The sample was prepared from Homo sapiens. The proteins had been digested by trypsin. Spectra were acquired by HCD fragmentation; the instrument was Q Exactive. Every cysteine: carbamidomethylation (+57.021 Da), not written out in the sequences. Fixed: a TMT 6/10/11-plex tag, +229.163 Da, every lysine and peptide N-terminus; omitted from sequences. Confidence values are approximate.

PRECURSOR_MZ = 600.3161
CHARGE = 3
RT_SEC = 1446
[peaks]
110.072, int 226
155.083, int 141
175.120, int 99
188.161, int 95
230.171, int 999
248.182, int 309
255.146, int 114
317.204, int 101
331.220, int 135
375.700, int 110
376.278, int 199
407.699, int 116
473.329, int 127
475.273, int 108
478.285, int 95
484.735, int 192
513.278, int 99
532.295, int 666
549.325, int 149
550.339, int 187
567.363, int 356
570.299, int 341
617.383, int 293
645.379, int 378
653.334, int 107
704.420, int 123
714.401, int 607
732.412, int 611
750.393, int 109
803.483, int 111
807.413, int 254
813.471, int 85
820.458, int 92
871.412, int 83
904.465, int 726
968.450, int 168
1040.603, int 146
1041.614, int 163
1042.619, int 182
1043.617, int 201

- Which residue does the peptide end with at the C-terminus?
  R, arginine.

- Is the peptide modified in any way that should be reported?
  Yes, the peptide has oxidation on M11.

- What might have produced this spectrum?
  STGGISVPGPM(+15.99)GPSGPR
Match probability: 99%

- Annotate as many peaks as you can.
  y1	175.120
y5	513.278
y6	570.299
y8++	407.699
y9	871.412
y10++	484.735
b1	317.204
b3	475.273
b4	532.295
b5	645.379
b6	732.412
y2-NH3	255.146
y7-CH4SO	653.334
y8-CH4SO	750.393
y8-CH4SO++	375.700
y9-CH4SO	807.413
y10-CH4SO	904.465
b6-H2O	714.401
b7-H2O	813.471
a5	617.383
a6	704.420
PG internal	155.083
tag ion	230.171

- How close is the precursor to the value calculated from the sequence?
  The error is +1.0 ppm relative to the theoretical m/z of 600.3155.

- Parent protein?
  Collagen alpha-1(I) chain (COL1A1, P02452), residues 171 to 187.